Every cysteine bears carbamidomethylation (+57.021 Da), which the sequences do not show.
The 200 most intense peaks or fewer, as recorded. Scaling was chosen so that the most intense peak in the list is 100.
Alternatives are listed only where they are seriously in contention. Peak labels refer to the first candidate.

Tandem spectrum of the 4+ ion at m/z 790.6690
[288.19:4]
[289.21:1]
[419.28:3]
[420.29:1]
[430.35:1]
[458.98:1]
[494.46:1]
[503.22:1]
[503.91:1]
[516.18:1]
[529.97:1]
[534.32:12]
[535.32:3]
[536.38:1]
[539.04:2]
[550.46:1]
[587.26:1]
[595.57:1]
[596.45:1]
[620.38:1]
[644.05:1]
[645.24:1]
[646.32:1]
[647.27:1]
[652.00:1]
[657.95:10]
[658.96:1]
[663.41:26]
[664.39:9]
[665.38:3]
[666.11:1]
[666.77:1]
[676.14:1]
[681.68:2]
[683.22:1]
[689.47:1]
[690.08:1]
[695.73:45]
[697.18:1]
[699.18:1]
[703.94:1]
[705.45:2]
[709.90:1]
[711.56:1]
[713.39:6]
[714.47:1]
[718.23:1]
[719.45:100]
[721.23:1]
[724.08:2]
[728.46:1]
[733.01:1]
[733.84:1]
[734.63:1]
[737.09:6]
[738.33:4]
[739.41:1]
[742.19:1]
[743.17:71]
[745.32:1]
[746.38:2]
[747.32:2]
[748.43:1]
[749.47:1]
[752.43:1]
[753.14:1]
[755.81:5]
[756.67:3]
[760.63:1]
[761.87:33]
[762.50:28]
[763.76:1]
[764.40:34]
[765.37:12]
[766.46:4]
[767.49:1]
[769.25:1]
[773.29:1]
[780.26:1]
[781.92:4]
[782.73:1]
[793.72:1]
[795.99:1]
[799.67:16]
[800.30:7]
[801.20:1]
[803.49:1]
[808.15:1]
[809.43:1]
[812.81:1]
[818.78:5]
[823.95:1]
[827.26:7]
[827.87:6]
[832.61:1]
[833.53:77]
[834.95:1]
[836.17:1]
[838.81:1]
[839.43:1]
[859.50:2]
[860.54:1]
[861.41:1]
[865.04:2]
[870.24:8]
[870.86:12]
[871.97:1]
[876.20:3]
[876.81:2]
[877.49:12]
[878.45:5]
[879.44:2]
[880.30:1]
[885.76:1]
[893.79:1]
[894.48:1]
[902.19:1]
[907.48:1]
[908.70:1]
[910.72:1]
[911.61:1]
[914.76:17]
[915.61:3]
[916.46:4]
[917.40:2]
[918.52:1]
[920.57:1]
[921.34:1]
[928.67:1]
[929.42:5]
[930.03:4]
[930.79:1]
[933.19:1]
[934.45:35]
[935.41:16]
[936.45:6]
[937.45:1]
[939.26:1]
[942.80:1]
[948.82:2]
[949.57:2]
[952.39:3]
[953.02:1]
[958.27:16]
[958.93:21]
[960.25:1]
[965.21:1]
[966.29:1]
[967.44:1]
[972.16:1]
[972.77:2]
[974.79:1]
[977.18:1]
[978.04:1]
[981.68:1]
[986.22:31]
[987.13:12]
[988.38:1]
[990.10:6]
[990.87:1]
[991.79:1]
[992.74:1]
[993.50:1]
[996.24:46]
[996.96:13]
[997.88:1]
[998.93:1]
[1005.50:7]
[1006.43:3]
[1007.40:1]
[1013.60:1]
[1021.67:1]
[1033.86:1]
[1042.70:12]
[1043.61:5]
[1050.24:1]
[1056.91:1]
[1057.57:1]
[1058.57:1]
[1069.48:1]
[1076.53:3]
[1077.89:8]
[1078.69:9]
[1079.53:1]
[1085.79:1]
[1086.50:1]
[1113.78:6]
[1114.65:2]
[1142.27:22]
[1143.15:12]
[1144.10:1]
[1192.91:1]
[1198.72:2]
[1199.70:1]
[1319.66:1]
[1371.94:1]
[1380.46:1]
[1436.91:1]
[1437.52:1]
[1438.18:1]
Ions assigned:
m/z 288.19: y2 +IR
m/z 419.28: y3 +M
m/z 534.32: y4 +D
m/z 663.41: y5 +E
m/z 764.40: y6 +T
m/z 877.49: y7 +I
m/z 934.45: y8 +G
m/z 1005.50: y9 +A
m/z 1076.53: y10 +A
m/z 986.22: b19^2
m/z 657.95: b19^3
m/z 1042.70: b20^2 +L
m/z 695.73: b20^3
m/z 719.45: b21^3 +A
m/z 1113.78: b22^2 +A
m/z 743.17: b22^3
m/z 1142.27: b23^2 +G
m/z 761.87: b23^3
m/z 1198.72: b24^2 +I
m/z 833.53: b25^3 +T
m/z 914.76: b27^3 +ED
m/z 958.27: b28^3 +M
m/z 996.24: b29^3 +I
m/z 746.38: y6-18
m/z 799.67: b24^3 or b15-17^2
m/z 420.29: y3 isotope
m/z 535.32: y4 isotope
m/z 664.39: y5 isotope
m/z 765.37: y6 isotope
m/z 878.45: y7 isotope
m/z 935.41: y8 isotope
m/z 1006.43: y9 isotope
Possible peptides:
#1 SLVIHPATTTHQQLSGDALLAAGITEDMIR (confident)
Elemental formula: C136H227N39O45S
Precursor mass error: +2.4 ppm
Cleavages seen: 11 of 29
Observed mass: 3158.647 Da

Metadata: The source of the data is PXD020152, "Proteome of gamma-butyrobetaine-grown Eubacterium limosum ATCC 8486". Taxon: Eubacterium limosum. Sample details: strain: ATCC 8486; genome: CP019962.1; material: cells; treatment: gamma-butyrobetaine as growth substrate; dose: 50 mM; medium: defined anaerobic low salt medium. The proteins underwent trypsin digestion. The mass spectrometer was Orbitrap Fusion. Expect fragment mass errors of up to 0.5 m/z.